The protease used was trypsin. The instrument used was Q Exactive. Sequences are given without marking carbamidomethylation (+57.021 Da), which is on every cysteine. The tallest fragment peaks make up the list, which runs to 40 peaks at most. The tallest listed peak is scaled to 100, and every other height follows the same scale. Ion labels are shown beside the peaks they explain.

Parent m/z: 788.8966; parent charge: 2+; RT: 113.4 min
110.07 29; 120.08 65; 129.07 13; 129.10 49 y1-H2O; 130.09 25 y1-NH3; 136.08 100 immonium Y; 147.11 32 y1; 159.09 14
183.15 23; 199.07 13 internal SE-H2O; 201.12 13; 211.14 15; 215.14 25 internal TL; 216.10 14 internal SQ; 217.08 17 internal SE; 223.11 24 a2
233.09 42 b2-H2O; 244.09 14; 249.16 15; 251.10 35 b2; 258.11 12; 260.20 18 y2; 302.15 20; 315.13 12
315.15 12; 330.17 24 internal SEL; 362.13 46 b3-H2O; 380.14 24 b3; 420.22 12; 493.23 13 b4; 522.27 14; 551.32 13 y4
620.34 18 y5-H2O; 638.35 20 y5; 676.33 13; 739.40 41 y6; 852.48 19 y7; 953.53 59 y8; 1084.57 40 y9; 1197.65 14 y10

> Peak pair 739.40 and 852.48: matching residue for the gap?
The step is 113.08; leucine or isoleucine (L/I) has residue mass 113.08 and matches it.

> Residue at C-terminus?
Lysine (K).

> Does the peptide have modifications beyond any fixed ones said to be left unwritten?
No reportable modification.

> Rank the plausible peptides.
YSELMTLTSQYIK
Assignment confidence: 99%
Other candidates: none

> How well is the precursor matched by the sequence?
The calculated value is m/z 788.9000, and the resulting error is -4.3 ppm.

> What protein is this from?
Plectin b (plecb, A0A8C4DZ82), residues 2470 to 2482 (shared; other genes: 9).

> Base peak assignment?
It is immonium Y at m/z 136.08: the immonium ion of tyrosine.

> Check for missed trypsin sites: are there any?
None were missed.